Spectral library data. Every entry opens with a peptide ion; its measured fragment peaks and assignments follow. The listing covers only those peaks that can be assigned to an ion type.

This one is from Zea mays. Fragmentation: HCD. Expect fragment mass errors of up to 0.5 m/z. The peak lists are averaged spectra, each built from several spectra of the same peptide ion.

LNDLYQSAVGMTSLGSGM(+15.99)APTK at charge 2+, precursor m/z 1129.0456
136.05	16	Y immonium
147.17	8	y1
228.19	13	b2
326.28	7	b3-17
343.22	85	b3
345.24	28	y3
416.31	13	y4
428.33	14	a4
456.38	11	b4
563.29	8	y5
619.46	16	b5
620.43	18	y6
707.49	9	y7
730.47	10	b6-17
764.41	40	y8
765.28	9	y8 13C
877.55	15	y9
878.48	8	y9 13C
905.57	9	b8
964.54	19	y10
965.47	8	y10 13C
1065.59	24	y11
1196.73	15	y12
1253.61	100	y13
1254.64	29	y13 13C
1352.79	43	y14
1353.75	16	y14 13C
1423.73	22	y15
1424.85	9	y15 13C
1510.81	28	y16
1511.82	11	y16 13C
1621.91	8	y17-17
1638.88	14	y17
Chance of being right: 99%